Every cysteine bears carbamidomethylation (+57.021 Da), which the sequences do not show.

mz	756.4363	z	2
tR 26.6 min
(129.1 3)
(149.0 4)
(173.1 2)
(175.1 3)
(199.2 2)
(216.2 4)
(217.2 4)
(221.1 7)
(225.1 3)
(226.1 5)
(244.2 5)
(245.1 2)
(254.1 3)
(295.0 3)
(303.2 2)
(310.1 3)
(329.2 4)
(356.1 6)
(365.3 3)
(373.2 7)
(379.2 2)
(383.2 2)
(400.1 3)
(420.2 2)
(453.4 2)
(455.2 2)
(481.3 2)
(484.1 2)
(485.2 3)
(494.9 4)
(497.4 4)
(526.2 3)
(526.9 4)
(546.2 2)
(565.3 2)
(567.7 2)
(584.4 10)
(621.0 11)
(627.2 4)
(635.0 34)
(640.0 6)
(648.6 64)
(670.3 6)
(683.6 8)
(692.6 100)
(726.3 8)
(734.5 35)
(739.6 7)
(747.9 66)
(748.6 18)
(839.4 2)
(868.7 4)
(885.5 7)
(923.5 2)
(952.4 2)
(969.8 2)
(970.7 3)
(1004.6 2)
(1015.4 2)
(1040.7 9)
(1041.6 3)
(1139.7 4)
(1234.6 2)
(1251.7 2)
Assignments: y2 +PK at 244.2 | y9 at 1040.7 | y10 +V at 1139.7 | y11²⁺ +R at 648.6 | b3 +TDR at 373.2 | b8 at 885.5 | b11²⁺ +LNR at 635.0 | y1-H2O at 129.1 | y2-H2O at 226.1 | y3-NH3 at 383.2 | y4-NH3 at 497.4 | b2-H2O at 199.2 | b3-NH3 at 356.1 | b4-NH3 at 455.2 | b7-H2O at 739.6 | b11-NH3 at 1251.7 | p-H2O²⁺ at 747.9 | y9 iso1 at 1041.6
Ranking:
1. TDRVATIQLNRPK: 0.99
Backbone bonds with an ion: 5 of 12 | Protein match: Probable enoyl-CoA hydratase echA8 (MSMEG_5277, A0R2Y5) | Protein positions: 12-24 | Residues the ladder does not order: T1-D2, A5-Q8, L9-R11, P12-K13

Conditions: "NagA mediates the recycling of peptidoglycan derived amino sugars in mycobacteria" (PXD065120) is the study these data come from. The sample derives from Mycolicibacterium smegmatis. Recorded for this sample: material: whole cells; medium: Middlebrook 7H9; time: mid-exponential phase (OD600 0.8); genotype: wild type. Protein digestion was performed with trypsin. MS used: Orbitrap Fusion. Expect fragment mass errors of up to 0.5 m/z.